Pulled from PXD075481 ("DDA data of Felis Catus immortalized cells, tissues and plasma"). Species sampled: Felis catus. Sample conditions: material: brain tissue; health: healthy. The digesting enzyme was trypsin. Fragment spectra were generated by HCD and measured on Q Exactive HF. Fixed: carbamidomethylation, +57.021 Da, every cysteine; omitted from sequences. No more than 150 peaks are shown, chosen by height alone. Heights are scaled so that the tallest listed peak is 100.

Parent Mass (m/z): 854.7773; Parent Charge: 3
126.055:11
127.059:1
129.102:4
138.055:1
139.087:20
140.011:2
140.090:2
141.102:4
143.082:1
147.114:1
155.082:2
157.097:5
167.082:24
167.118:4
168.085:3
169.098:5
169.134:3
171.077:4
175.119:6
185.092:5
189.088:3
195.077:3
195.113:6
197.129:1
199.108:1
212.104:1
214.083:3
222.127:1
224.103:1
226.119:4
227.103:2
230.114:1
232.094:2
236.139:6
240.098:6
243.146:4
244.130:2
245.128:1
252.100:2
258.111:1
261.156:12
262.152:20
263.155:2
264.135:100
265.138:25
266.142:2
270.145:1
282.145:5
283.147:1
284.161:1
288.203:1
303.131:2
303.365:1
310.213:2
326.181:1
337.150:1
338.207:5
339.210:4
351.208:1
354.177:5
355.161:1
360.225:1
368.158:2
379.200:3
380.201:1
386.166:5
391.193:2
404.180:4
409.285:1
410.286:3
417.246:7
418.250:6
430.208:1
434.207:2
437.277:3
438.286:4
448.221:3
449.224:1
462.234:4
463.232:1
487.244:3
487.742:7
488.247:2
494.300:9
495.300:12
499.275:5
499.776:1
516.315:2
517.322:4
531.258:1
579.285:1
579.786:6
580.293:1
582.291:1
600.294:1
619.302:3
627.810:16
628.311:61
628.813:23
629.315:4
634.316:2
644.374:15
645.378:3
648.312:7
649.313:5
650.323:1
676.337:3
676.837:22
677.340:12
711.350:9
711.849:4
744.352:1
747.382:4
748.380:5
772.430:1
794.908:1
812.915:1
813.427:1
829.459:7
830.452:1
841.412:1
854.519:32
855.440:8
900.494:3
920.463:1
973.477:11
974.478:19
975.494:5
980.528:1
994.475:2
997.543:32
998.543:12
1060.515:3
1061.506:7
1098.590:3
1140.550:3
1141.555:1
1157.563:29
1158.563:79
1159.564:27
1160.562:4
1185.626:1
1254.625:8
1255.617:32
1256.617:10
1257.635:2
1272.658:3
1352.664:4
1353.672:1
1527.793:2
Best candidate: SSGATPVSGPPPPSASSTPAGQPTAISR (confident)
PTMs: none; Molecular formula: C108H176N32O40; Mass error: +14.8 ppm; Bond coverage: 18 of 27; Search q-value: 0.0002; Stretches of unproven order: S1-G3, P6-V7, S8-G9, P13-A15, P23-I26
Fragment annotation:
- 264.135: int PPS-H2O
- 628.311: y(13)-NH3 2+
- 997.543: y(10)
- 1255.617: y(13)-NH3
- 265.138: int PPS-H2O isotope
- 628.813: y(13)-NH3 2+ isotope
- 262.152: y(2)
- 644.374: y(6)
- 998.543: y(10) isotope
- 973.477: y(21)-NH3 2+
- 1256.617: y(13)-NH3 isotope
- 829.459: y(8)
- 175.119: y(1)
- 282.145: int PPS
- 386.166: b(5)-H2O
- 354.177: int PAGQ
- 499.275: y(10) 2+
- 629.315: y(13)-NH3 2+ 2nd isotope
- 404.180: b(5)
- 226.119: int PAG
- 645.378: y(6) isotope
- 900.494: y(9)
- 1098.590: y(11)
- 214.083: b(3)-H2O
- 379.200: int PPPS
- 1272.658: y(13)
- 263.155: y(2) isotope
- 232.094: b(3)
- 303.131: b(4)
- 1527.793: y(16)
- 244.130: int VSG
- 266.142: int PPS-H2O 2nd isotope
- 582.291: b(7)-H2O
- 772.430: y(7)
- 284.161: int PVS
- 1185.626: y(12)
- 283.147: int PPS isotope
- 270.145: int ATP
- 212.104: int GAT-H2O
- 230.114: int GAT
- 380.201: int PPPS isotope
- 245.128: y(2)-NH3
- 841.412: b(10)
- 499.776: y(10) 2+ isotope
- 980.528: y(10)-NH3
- 812.915: y(17) 2+
- 744.352: b(9)
- 600.294: b(7)